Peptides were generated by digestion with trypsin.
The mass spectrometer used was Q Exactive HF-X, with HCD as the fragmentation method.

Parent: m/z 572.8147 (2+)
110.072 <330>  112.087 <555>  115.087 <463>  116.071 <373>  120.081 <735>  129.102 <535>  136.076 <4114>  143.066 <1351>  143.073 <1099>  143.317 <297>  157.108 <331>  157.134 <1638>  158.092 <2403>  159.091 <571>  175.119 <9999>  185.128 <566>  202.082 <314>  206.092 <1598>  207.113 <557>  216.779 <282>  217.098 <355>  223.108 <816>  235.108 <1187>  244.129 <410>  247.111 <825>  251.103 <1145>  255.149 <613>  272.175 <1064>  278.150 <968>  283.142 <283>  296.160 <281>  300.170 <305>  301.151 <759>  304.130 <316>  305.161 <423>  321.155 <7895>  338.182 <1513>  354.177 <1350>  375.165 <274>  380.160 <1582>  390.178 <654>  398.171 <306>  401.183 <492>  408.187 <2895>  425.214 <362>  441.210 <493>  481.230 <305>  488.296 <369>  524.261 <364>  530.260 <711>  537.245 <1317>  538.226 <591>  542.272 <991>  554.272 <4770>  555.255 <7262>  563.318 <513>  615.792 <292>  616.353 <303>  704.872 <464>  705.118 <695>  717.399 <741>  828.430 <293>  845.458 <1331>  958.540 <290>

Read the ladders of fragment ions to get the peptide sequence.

The precursor m/z of 572.8147 at charge 2+ translates to a neutral mass of 1143.615 Da.

From the C-terminus, the y series, with water plus one proton (19.018) as its origin:
y1 175.119: +156.101 = R
y? 488.296: +313.177 = a gap, left open
y? 616.353: +128.057 = Q
y? 717.399: +101.046 = T
y? 845.458: +128.059 = Q
y? 958.540: +113.082 = L/I
Remainder from the last y ion to MH+: 186.08 = W

Result: WLQTQ<gap 313.177>R, incomplete where a mass is shown. Mass does not tell L from I, so L stands for either.

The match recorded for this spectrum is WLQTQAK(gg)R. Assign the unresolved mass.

Gap 313.177 -> AK(gg) (313.175)
Whole peptide: calculated 1143.615 Da, measured 1143.615.

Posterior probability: 99%
Annotated peaks:
112.087: imm R-NH3
157.108: y1-H2O
158.092: y1-NH3
159.091: imm W
175.119: y1
272.175: a2
283.142: int TQA-H2O
300.170: b2
301.151: int TQA
488.296: y3
616.353: y4
717.399: y5
828.430: y6-NH3
845.458: y6
958.540: y7